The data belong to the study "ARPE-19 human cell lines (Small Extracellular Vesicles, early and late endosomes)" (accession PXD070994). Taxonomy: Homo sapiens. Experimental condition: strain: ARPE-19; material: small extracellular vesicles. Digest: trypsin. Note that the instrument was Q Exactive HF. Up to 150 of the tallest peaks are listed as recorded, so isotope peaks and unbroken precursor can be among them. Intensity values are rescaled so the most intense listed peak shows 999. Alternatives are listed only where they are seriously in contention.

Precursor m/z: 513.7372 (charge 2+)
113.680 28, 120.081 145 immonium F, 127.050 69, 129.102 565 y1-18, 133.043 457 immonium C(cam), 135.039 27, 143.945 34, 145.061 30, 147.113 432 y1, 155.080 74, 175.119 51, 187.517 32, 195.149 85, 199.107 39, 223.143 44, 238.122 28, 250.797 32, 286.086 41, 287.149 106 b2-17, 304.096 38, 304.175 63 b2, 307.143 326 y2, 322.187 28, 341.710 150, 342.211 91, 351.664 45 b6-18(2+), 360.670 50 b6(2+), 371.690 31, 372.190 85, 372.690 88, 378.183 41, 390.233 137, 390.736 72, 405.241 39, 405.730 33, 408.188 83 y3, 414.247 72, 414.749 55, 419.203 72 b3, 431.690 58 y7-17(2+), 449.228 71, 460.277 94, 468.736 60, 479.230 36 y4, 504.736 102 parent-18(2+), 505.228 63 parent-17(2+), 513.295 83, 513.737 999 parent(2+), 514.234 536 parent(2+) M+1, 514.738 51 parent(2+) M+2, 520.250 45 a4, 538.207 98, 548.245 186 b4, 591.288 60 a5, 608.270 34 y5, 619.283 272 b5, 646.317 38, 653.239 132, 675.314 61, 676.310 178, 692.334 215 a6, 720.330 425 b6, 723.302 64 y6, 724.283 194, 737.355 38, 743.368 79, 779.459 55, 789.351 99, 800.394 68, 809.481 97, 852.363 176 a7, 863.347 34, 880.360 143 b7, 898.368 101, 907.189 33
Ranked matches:
1. FRDEATC[+57.0215]K (prob. 0.99)
Modified residues: carbamidomethylation on C7
Intensity explained: 65%
Taxon: Homo sapiens
Precursor neutral mass: 1025.460 Da
Order not shown by the fragments: F1-R2